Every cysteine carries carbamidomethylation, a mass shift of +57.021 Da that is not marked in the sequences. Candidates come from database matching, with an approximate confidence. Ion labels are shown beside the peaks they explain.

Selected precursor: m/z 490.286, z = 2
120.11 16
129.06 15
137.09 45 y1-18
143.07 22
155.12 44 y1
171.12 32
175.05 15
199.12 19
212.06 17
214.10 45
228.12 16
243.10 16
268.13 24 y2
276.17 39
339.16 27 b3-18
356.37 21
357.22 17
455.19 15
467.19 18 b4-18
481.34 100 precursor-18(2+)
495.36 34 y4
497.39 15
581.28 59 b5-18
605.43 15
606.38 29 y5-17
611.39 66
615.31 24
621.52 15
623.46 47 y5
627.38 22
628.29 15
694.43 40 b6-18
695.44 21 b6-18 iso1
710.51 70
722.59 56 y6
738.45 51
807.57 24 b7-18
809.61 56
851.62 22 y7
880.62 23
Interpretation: QEVQNLIK[Label:13C(6)15N(2)] (confidence 99%)
Elemental formula: C36[13C]6H74N10[15N]2O14 | Monoisotopic mass: 978.5589 Da | Explained intensity: 47% | Backbone bonds with an ion: 6 of 7 | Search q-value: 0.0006 | Observed mass: 978.557 Da

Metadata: Species sampled: Homo sapiens. Sample conditions: strain: HEK293 Flp-In T-REx; material: whole cell lysate; medium: SILAC DMEM high glucose with 10% dialyzed FBS; time: 72 h after siRNA transfection; silac mix: TRABD siRNA versus non-targeting siRNA. The digesting enzyme was trypsin. Instrument: Orbitrap Ascend (fragmentation by HCD). Fragments were measured at unit resolution, so match them within 0.5 m/z.